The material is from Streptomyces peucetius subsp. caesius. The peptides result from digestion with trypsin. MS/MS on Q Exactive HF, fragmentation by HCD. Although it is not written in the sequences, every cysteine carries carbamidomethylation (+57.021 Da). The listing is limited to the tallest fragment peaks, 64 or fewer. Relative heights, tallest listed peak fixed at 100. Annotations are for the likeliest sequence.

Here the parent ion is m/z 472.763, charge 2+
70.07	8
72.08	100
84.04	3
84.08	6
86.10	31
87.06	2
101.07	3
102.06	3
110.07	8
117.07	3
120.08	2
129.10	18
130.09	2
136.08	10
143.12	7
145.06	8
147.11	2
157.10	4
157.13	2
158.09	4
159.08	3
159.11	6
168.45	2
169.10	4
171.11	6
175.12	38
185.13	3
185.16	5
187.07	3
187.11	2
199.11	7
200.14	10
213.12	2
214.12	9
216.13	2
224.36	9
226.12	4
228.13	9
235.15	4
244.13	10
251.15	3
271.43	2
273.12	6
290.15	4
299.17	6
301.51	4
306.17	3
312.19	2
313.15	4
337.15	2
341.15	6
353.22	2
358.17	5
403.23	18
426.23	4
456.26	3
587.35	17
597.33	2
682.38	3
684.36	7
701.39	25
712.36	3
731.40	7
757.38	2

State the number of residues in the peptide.
Its length is 9 residues.

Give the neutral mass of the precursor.
Neutral mass = 2 × (m/z − 1.00728) = 943.511 Da.

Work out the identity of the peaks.
y1+ 175.12, y2+ 290.15, y3+ 403.23, y5+ 587.35, y6+ 701.39, b2+ 145.06, b3+ 244.13, b4+ 358.17, y1-NH3+ 158.09, y2-NH3+ 273.12, y4-H2O+ 456.26, y6-NH3+ 684.36, b3-H2O+ 226.12, b4-NH3+ 341.15, a2+ 117.07, a3+ 216.13, internal-GV-CO 129.10, internal-GV 157.10, internal-LA-CO 157.13, internal-LA 185.13, internal-NL-CO 200.14, internal-VN 214.12, internal-NL 228.13, internal-NLA 299.17, imm V 72.08, imm L/I 86.10, imm N 87.06

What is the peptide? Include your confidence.
SGVNLAIDR
Posterior probability: 99%
Other possibilities: none close

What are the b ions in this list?
b2, b3 and b4.

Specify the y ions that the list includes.
y1, y2, y3, y5 and y6.

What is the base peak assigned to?
The ion imm V gives the peak at m/z 72.08; it corresponds to the immonium ion of valine.

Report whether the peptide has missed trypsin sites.
No missed sites.